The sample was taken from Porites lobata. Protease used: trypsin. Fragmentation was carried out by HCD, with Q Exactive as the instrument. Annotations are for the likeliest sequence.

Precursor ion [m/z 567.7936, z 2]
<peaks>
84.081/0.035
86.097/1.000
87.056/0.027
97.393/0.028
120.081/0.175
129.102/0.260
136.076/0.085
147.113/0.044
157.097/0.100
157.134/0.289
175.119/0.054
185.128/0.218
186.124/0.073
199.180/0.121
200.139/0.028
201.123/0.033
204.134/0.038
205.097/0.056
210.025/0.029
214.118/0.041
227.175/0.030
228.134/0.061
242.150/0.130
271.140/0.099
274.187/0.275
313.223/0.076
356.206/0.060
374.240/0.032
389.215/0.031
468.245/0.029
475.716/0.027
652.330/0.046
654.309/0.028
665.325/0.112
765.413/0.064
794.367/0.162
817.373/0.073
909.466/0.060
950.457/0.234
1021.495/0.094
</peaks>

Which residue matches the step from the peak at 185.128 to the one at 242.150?
The residue mass of glycine (G) is 57.021, which matches the gap of 57.022.

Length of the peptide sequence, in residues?
It contains 10 residues.

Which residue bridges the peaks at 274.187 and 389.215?
Measured gap 115.028 versus residue mass 115.027: a match to aspartate (D).

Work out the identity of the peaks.
mz,ion
175.119,y1
274.187,y2
389.215,y3
665.325,y5
794.367,y6
950.457,y8
1021.495,y9
185.128,b2
242.150,b3
157.134,a2
129.102,int(GV-28)
157.097,int(GV)
228.134,int(AGV)
86.097,immonium L/I
120.081,immonium F

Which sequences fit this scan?
1. IAGVEFEDVR (99%)

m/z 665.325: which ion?
Identity of m/z 665.325: y5 - the last 5 residues (FEDVR), charge 1+.

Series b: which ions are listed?
b2 and b3.